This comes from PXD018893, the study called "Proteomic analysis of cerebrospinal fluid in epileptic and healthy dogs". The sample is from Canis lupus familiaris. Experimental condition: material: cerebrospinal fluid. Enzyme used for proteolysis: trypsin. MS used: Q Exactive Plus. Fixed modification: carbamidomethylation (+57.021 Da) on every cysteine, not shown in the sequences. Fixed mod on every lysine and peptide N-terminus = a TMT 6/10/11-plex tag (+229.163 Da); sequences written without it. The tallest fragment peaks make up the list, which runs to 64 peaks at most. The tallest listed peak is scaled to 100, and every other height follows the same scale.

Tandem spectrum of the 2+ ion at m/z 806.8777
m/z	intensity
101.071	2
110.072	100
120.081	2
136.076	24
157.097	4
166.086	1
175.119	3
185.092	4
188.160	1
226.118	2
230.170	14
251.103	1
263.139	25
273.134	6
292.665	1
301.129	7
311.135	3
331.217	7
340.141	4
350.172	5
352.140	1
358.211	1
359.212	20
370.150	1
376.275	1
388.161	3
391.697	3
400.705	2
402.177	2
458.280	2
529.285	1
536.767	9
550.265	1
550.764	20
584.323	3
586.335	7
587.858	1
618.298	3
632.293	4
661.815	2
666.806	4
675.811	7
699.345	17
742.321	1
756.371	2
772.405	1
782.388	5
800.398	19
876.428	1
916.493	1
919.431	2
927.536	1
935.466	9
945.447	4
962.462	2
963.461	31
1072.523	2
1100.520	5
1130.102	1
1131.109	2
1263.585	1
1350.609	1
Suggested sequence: EPQDTYHYSPF, almost certain, 99%
PTMs: only the fixed ones | Molecular formula: C72[13C]4H102N15[15N]O23 | Calculated mass: 1611.7408 Da | Intensity explained: 86% | Cleavages seen: 9 of 10 | Protein's organism: Canis lupus | Neutral mass: 1611.741 Da | Residues the ladder does not order: P2-Q3
Annotated peaks: 166.086 [y1]; 263.139 [y2]; 350.172 [y3]; 359.212 [b1]; 584.323 [b3]; 699.345 [b4]; 800.398 [b5]; 963.461 [b6]; 1100.520 [b7]; 550.764 [b7(2+)]; 1263.585 [b8]; 632.293 [b8(2+)]; 1350.609 [b9]; 675.811 [b9(2+)]; 782.388 [b5-H2O]; 945.447 [b6-H2O]; 666.806 [b9-H2O(2+)]; 331.217 [a1]; 772.405 [a5]; 935.466 [a6]; 1072.523 [a7]; 157.097 [internal-SP-CO]; 185.092 [internal-SP]; 226.118 [internal-PQ]; 251.103 [internal-YS]; 273.134 [internal-YH-CO]; 301.129 [internal-YH]; 370.150 [internal-HYS-H2O]; 388.161 [internal-HYS]; 402.177 [internal-TYH]; 101.071 [immonium Q]; 110.072 [immonium H]; 120.081 [immonium F]; 136.076 [immonium Y]; 230.170 [tag ion]